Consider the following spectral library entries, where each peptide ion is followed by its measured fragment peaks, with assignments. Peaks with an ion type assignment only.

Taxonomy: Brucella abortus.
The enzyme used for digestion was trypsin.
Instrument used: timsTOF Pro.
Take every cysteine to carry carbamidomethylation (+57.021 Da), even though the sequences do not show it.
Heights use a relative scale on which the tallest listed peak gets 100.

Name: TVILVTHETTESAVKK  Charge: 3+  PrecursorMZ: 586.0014
- 314.204 = 23 "b3"
- 532.349 = 13 "y5"
- 556.281 = 4 "y10-H2O^2+"
- 565.292 = 9 "y10^2+"
- 615.825 = 11 "y11^2+"
- 644.354 = 4 "y6-NH3"
- 665.355 = 12 "y12^2+"
- 762.445 = 3 "y7"
- 863.479 = 4 "y8"
- 992.521 = 4 "y9"
- 1442.785 = 47 "y13"
- 1537.859 = 12 "y14-H2O"
- 1555.872 = 100 "y14"
ID confidence: 0.99

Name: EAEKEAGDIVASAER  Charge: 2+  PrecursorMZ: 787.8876
- 458.226 = 1 "b4"
- 462.231 = 1 "y4"
- 533.270 = 2 "y5"
- 559.271 = 1 "y11^2+"
- 587.265 = 2 "b5"
- 623.327 = 3 "y12^2+"
- 632.339 = 2 "y6"
- 658.304 = 3 "b6"
- 745.422 = 1 "y7"
- 860.449 = 1 "y8"
- 917.471 = 2 "y9"
- 988.505 = 6 "y10"
- 1117.543 = 4 "y11"
- 1374.680 = 3 "y13"
- 1574.765 = 100 "prec"
ID confidence: 0.99